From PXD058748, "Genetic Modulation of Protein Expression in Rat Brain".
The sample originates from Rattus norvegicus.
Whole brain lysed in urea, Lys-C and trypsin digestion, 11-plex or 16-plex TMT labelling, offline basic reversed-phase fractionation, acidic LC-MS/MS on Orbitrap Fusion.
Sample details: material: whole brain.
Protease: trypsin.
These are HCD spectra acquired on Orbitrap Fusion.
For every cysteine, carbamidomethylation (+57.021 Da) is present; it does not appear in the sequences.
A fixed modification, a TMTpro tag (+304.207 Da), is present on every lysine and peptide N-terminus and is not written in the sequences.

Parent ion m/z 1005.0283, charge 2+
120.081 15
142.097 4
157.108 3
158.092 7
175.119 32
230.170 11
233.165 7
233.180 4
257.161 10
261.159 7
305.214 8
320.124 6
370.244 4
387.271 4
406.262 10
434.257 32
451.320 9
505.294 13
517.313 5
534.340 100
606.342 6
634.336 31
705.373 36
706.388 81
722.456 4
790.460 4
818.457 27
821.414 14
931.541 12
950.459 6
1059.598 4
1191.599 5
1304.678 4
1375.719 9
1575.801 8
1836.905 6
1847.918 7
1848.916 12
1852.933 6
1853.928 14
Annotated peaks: y1 +R 175.119, y3 +LV 387.271, y4 +F 534.340, y6 +GD 706.388, y7 +D 821.414, y8 +E 950.459, y10 +LQ 1191.599, y11 +L 1304.678, y12 +A 1375.719, y14 +AE 1575.801, b1 +E 434.257, b2 +A 505.294, b3 +E 634.336, b4 +A 705.373, b5 +L 818.457, b6 +L 931.541, b7 +Q 1059.598, y1-H2O 157.108, y1-NH3 158.092, y2-NH3 257.161, y3-NH3 370.244, y4-NH3 517.313, a1 406.262, a3 606.342, a5 790.460, FL-CO internal 233.165, FL internal 261.159, GDF internal 320.124, F immonium 120.081, whole tag 305.214
ID: EAEALLQEDGDFLVR
Confidence: 99%
Mods: only the fixed ones; Chemical formula: C82[13C]7H142N20[15N]2O30; Calculated mass: 2008.0438 Da; Mass error: -0.9 ppm; Share of listed intensity explained: 87%; Protein: SHC-transforming protein 3 (Shc3, O70143); Precursor neutral mass: 2008.042 Da; Stretches of unproven order: G10-D11, L13-V14